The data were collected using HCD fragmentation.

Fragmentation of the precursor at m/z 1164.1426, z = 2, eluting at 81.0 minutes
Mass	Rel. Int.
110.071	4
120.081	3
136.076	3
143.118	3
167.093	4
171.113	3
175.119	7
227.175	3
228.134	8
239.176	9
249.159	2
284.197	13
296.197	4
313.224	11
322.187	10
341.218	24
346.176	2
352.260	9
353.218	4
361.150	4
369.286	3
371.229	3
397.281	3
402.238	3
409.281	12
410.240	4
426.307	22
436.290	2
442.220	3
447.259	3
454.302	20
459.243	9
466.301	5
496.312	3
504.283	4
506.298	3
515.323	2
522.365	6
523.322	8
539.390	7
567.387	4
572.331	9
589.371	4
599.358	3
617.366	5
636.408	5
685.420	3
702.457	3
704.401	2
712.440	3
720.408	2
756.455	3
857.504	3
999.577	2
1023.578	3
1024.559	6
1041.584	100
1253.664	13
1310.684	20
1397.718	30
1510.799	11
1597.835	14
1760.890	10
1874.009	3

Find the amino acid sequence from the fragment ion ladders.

At charge 2+, a precursor m/z of 1164.1426 gives a neutral mass of 2326.271 Da.

From a start of water plus a proton (19.018), the y ions read from the C-terminal end:
y1 175.119: +156.101 = R
y2 322.187: +147.068 = F
y3 459.243: +137.056 = H
y4 572.331: +113.088 = L/I
y5 685.420: +113.089 = L/I
y6 756.455: +71.035 = A
y7 857.504: +101.049 = T
y9 1041.584: +184.080 = possibly P + S (order not shown)
y11 1253.664: +212.080 = possibly D + P (order not shown)
y12 1310.684: +57.020 = G
y13 1397.718: +87.034 = S
y14 1510.799: +113.081 = L/I
y15 1597.835: +87.036 = S
y16 1760.890: +163.055 = Y
Spacing between the final y ion and MH+: 566.39 = an open gap

b ladder as read from the N-terminus, with a proton (1.007) as the base:
b2 171.113: +170.106 = possibly A + V, or G + L/I (order not shown)
b3 284.197: +113.084 = L/I
b4 341.218: +57.021 = G
b5 454.302: +113.084 = L/I
b6 567.387: +113.085 = L/I

These singly charged ions give only part of the sequence: [170.106 Da]LGLLYSLSG[212.080 Da][184.080 Da]TALLHFR. L stands for leucine or isoleucine, which have the same mass.

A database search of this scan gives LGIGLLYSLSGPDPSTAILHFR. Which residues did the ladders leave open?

LG weighs 170.106, for the gap of 170.106.
PD weighs 212.080, for the gap of 212.080.
PS weighs 184.085, for the gap of 184.080.
Whole peptide: calculated 2326.269 Da, measured 2326.271.

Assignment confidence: very high
Explained peaks: [(110.071, "Imm-H"), (120.081, "Imm-F"), (136.076, "Imm-Y"), (143.118, "a2+"), (171.113, "b2+"), (175.119, "y1+"), (227.175, "int(LL)"), (228.134, "int(GIG)"), (284.197, "b3+"), (313.224, "a4+"), (322.187, "y2+"), (341.218, "b4+"), (397.281, "int(IGLL)"), (426.307, "a5+"), (436.290, "b5-H2O+"), (442.220, "y3-NH3+"), (447.259, "int(GLLY)"), (454.302, "b5+"), (459.243, "y3+"), (539.390, "a6+"), (567.387, "b6+"), (572.331, "y4+"), (685.420, "y5+"), (712.440, "b7-H2O+"), (756.455, "y6+"), (857.504, "y7+"), (1023.578, "y9-H2O+"), (1024.559, "y9-NH3+"), (1041.584, "y9+"), (1253.664, "y11+"), (1310.684, "y12+"), (1397.718, "y13+"), (1510.799, "y14+"), (1597.835, "y15+"), (1760.890, "y16+")]